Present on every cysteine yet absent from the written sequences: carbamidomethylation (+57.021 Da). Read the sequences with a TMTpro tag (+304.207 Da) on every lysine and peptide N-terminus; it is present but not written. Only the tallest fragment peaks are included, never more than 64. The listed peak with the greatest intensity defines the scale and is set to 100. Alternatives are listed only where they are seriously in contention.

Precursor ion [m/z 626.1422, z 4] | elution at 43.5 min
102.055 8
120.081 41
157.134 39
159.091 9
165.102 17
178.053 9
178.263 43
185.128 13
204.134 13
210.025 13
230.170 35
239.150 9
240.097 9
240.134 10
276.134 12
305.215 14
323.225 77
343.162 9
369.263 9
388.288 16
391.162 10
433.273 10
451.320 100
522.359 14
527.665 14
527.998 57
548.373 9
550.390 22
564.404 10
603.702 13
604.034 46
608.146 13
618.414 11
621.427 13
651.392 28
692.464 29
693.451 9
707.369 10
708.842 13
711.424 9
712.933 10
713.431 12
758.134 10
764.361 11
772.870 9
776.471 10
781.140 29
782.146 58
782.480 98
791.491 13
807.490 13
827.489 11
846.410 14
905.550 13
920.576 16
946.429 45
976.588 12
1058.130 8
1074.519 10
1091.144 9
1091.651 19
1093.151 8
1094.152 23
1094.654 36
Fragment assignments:
451.32: y1
528.00: b6+++
604.03: b8+++
692.46: y4
651.39: b10+++
550.39: y2
920.58: y6
305.22: tag ion
621.43: y3
791.49: b6++
905.55: b8++
807.49: y5
976.59: b10++
369.26: b1++
102.06: immonium E
Peptide candidates:
* KAPKEDIDAAVK (prob. 99%)
Modified residues: only the fixed ones
Molecular formula: C88[13C]28H197N19[15N]8O31
Theoretical neutral mass: 2500.5371 Da
Matched intensity: 29%
Protein match: Bifunctional glutamate/proline--tRNA ligase (Eprs1, Q8CGC7)
Residues: 771-782
Observed mass: 2500.540 Da
Order not shown by the fragments: A2-D6

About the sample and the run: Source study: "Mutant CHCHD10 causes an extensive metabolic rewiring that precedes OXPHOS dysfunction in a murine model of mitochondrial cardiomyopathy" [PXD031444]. The biological material was derived from Mus musculus. The protein sample was treated with trypsin for digestion. How were the spectra acquired? On Orbitrap Fusion Lumos, using HCD.